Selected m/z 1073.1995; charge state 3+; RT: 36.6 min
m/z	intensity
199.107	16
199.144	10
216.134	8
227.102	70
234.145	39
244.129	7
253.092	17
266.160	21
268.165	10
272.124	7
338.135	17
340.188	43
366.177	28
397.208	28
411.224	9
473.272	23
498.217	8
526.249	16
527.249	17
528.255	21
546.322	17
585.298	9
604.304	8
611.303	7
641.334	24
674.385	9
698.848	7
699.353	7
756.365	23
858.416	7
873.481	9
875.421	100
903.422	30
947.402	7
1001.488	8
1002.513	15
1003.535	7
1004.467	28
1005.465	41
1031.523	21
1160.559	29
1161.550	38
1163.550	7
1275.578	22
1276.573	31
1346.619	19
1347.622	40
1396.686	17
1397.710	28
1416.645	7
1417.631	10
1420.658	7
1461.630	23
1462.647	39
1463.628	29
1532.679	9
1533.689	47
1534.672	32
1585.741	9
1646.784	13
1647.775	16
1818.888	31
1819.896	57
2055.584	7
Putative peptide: AVC[+57.0215]M[+15.9949]IANSTAIAEVFARIDHKFDLMYSK (0.90)
Modifications: carbamidomethylation on C3 and oxidation on M4
Molecular formula: C142H225N37O42S3
Precursor error: -0.1 ppm
Bonds covered: 8 of 27
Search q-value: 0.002
Precursor neutral mass: 3216.577 Da
Interpreted peaks: y2+ 234.145 | y7+ 903.422 | y3+ 397.208 | y5+ 641.334 | y6+ 756.365 | y8+ 1031.523 | y4+ 528.255 | y11+ 1396.686 | y3++ 199.107 | b16-H2O+ 1647.775 | y2-H2O+ 216.134 | y11++ isotope 699.353 | b9-NH3+ 947.402 | y11++ 698.848
Likely also present: AAEPELADADGVEPSSGPTSSR [z=2] - b3+ 272.124 | b5+ 498.217 | y6+ 604.304 | b6+ 611.303 | y9+ 875.421 | y10+ 1004.467 | y12+ 1160.559 | y13+ 1275.578 | y14+ 1346.619 | y16+ 1532.679

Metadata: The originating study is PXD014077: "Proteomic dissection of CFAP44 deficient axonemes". Organism of origin: Leishmania mexicana MHOM/GT/2001/U1103. The study asks how loss of the axonemal protein CFAP44 changes the protein composition of the Leishmania mexicana flagellar axoneme. Flagellar skeletons were purified from CFAP44 knockout promastigotes and the parental Cas9 T7 line and compared by label-free quantitative proteomics. The sample: strain: MHOM/GT/2001/U1103 Cas9 T7; material: flagellar skeletons (axonemes) of promastigotes; genotype: parental (Cas9 T7); extract: detergent- and salt-insoluble flagellar skeleton fraction. The enzyme used for digestion was trypsin. Precursors were fragmented using HCD; instrument: Q Exactive.